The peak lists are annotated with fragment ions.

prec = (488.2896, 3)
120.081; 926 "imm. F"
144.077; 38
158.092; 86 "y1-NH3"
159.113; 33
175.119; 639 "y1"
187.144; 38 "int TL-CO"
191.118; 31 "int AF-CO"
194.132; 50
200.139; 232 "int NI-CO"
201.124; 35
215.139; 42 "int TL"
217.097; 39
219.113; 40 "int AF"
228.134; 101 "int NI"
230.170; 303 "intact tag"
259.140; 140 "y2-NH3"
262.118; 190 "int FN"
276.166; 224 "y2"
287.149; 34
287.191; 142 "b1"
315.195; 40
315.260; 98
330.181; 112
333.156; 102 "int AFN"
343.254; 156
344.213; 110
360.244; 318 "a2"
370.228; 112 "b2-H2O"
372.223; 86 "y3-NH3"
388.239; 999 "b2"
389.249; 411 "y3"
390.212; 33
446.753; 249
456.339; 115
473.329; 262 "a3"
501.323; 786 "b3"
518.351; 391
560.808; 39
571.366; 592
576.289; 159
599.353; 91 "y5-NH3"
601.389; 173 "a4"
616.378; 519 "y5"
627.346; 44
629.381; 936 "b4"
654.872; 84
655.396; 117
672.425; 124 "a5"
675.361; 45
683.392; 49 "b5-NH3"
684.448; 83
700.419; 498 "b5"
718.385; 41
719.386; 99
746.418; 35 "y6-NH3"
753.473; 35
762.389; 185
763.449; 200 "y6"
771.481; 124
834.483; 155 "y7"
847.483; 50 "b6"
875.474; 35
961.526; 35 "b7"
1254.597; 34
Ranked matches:
  [TMT6plex]-GTLQAFNILTR (prob. 0.99)
Calculated monoisotopic mass: 1461.8507 Da; Error: -2.5 ppm; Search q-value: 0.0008; Protein: [F-actin]-monooxygenase MICAL2 (MICAL2, O94851); Location: 27-37; Species: Homo sapiens; Observed mass: 1461.847 Da; Order taken from the database: none

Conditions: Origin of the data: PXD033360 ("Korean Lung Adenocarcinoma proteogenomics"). Species sampled: Homo sapiens. Experimental condition: material: lung tissue; clinical group: never-smoker lung adenocarcinoma without EGFR or ALK alteration; extract: tryptic peptides, high-pH reversed-phase fraction, global proteome; fraction: 23. The digestion used trypsin. The spectra come from Q Exactive, and fragmentation was by HCD.